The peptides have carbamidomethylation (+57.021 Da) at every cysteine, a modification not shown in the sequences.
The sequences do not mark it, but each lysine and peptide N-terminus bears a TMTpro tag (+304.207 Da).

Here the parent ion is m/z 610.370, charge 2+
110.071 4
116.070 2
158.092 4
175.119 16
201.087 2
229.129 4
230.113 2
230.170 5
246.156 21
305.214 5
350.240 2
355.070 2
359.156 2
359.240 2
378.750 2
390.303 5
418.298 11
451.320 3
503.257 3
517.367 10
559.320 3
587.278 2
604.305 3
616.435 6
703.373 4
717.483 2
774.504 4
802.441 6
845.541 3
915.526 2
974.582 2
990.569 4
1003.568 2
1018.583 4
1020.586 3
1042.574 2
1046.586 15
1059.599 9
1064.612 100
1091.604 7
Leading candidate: LVVTGAEAR
Probability: 99%
PTMs: only the fixed ones
Molecular formula: C47[13C]7H95N13[15N]2O16
Monoisotopic mass: 1218.7257 Da
Explained intensity: 40%
Bond coverage: 8 of 8
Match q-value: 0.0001
From protein: STE20-like serine/threonine-protein kinase (Slk, O54988)
Measured neutral mass: 1218.725 Da
Annotated peaks: 158.09 y1-NH3, 175.12 y1, 229.13 y2-NH3, 230.11 internal TGA, 246.16 y2, 305.21 whole tag, 359.16 internal TGAE, 390.30 a1, 418.30 b1, 503.26 y5, 517.37 b2, 587.28 y6-NH3, 604.31 y6, 616.44 b3, 703.37 y7, 717.48 b4, 774.50 b5, 802.44 y8, 845.54 b6, 974.58 b7

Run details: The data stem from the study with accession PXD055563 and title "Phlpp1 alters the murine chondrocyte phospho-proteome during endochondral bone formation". Origin (species): Mus musculus. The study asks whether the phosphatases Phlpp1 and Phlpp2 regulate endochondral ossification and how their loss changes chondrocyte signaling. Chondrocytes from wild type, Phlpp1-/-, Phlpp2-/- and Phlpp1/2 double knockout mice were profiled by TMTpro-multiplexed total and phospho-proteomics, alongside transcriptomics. Proteolysis was carried out with trypsin. Analysis was carried out on Orbitrap Fusion Lumos.